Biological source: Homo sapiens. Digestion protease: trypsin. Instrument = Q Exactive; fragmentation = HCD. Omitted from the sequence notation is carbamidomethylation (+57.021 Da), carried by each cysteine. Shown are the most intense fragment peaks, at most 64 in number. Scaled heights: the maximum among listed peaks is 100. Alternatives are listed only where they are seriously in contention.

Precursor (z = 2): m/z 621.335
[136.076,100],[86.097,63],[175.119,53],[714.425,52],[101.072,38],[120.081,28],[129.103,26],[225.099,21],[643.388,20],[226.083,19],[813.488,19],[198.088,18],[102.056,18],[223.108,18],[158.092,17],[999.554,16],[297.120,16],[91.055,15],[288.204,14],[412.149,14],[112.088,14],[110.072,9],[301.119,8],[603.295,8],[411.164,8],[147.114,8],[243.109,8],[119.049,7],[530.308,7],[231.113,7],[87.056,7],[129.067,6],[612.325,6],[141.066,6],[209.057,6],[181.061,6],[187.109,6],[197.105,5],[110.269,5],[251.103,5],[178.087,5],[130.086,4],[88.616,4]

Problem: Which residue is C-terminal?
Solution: The residue is arginine (R).

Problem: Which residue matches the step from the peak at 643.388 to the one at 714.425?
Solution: Observed difference: 71.037. Matching residue: alanine (A). Residue mass: 71.037.

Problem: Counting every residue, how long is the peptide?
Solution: Peptide length = 11 residues.

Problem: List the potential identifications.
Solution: QNADVALQNLR
ID confidence: 99%
Also possible: none in contention

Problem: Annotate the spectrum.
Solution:
- imm. L/I, 86.097
- imm. N, 87.056
- a1, 101.072
- imm. R-NH3, 112.088
- y1-NH3, 158.092
- y1, 175.119
- b2-H2O, 225.099
- b2-NH3, 226.083
- b2, 243.109
- y2, 288.204
- b3-NH3, 297.120
- b4-H2O, 411.164
- b4-NH3, 412.149
- y4, 530.308
- prec-H2O++, 612.325
- y5, 643.388
- y6, 714.425
- y7, 813.488
- y9, 999.554

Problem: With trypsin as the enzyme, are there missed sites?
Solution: No.